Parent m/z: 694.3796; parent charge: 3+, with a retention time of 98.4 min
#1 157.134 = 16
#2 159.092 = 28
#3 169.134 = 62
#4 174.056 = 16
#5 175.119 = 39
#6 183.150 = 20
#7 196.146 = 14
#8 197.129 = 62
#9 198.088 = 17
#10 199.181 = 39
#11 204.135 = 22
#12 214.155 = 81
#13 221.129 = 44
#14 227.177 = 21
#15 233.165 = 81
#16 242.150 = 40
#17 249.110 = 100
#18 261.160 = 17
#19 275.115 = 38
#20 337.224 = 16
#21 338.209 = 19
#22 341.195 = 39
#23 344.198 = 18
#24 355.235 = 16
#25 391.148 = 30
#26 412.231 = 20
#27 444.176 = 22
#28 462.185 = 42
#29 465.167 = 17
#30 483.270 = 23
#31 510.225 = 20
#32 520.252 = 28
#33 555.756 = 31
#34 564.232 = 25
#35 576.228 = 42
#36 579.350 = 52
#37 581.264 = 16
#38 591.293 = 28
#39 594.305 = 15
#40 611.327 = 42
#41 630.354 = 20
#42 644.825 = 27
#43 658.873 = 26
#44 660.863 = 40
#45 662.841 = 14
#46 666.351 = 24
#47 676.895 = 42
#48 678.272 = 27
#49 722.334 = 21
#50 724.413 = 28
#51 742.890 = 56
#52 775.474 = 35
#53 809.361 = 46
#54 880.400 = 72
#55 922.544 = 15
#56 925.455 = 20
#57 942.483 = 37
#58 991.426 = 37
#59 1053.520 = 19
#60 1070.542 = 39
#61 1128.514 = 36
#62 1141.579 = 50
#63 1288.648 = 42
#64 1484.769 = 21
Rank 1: QILIEPVFAQW[Dioxidation]IQAAHGK
Confidence in the match: 90%
Elemental formula: C97H149N25O26
Precursor mass error: +3.1 ppm
Protein match: Photosystem I P700 chlorophyll a apoprotein A2 (psaB, P09144)
Position in protein: 453-470
Taxon: Chlamydomonas reinhardtii
Measured neutral mass: 2080.117 Da
Explained peaks: 159.092 (imm. W) | 204.135 (y2) | 214.155 (a2) | 242.150 (b2) | 337.224 (b3-H2O) | 338.209 (b3-NH3) | 341.195 (y3) | 344.198 (internal PVF) | 355.235 (b3) | 412.231 (y4) | 483.270 (y5) | 579.350 (b5-H2O) | 594.305 (y6-NH3) | 611.327 (y6) | 644.825 (y11²⁺) | 724.413 (y7) | 742.890 (y13²⁺) | 775.474 (b7-H2O) | 922.544 (b8-H2O) | 925.455 (y8-NH3) | 942.483 (y8) | 1053.520 (y9-NH3) | 1070.542 (y9) | 1141.579 (y10) | 1288.648 (y11) | 1484.769 (y13)

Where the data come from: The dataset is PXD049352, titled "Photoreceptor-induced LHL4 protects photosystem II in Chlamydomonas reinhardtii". Taxonomy: Chlamydomonas reinhardtii. Protease for the digest: trypsin. These spectra were measured on Orbitrap Exploris 480.